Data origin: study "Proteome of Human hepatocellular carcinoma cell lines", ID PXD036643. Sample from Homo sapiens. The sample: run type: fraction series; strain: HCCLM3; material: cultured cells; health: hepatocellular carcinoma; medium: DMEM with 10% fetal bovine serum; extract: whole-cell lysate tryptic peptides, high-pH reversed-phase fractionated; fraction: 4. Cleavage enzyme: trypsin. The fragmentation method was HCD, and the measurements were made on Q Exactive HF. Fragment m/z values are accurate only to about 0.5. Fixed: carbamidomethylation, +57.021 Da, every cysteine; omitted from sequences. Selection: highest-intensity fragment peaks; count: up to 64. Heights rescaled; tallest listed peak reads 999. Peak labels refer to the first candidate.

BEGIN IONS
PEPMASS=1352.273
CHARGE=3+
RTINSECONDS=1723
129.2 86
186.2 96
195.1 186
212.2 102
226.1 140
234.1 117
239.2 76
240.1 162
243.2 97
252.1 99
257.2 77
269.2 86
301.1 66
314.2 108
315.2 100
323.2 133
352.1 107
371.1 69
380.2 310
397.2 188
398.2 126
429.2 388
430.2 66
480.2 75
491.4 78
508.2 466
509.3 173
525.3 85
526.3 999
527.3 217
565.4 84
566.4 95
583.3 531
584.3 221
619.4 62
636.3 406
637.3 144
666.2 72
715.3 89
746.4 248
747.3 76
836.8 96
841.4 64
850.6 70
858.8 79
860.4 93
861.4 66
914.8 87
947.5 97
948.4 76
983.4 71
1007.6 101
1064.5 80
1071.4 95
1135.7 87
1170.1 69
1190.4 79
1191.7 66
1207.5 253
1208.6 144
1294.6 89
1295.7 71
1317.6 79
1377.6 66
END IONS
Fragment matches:
m/z 429.2: y4
m/z 526.3: y5 +P
m/z 583.3: y6 +G
m/z 746.4: y7 +Y
m/z 860.4: y8 +N
m/z 947.5: y9 +S
m/z 1207.5: y11 +PY
m/z 1294.6: y12 +S
m/z 195.1: b2 +HG
m/z 252.1: b3 +G
m/z 380.2: b4 +Q
m/z 508.2: b5 +Q
m/z 636.3: b6 +K
m/z 983.4: b9 +PSY
m/z 1071.4: b20++
m/z 186.2: y2-H2O
m/z 314.2: y3-H2O
m/z 565.4: y6-H2O
m/z 566.4: y6-NH3
m/z 234.1: b3-H2O
m/z 715.3: b7-H2O
m/z 352.1: a4
m/z 480.2: a5
m/z 430.2: y4 isotope
m/z 527.3: y5 isotope
m/z 584.3: y6 isotope
m/z 637.3: b6 isotope
m/z 747.3: y7 isotope
m/z 861.4: y8 isotope
m/z 1208.6: y11 isotope
m/z 1295.7: y12 isotope
ID: HGGQQKPSYGSGYQSHQGQQQSYNQSPYSNYGPPQGK (90%)
Calculated mass: 4053.8015 Da | Bond coverage: 15 of 36 | From protein: Interleukin enhancer-binding factor 3 (ILF3, Q12906) | Termini: one end was not made by the enzyme | Order taken from the database: H1-G2, P7-Y9, G10-Q20, Q21-Q25, P27-Y28, P34-K37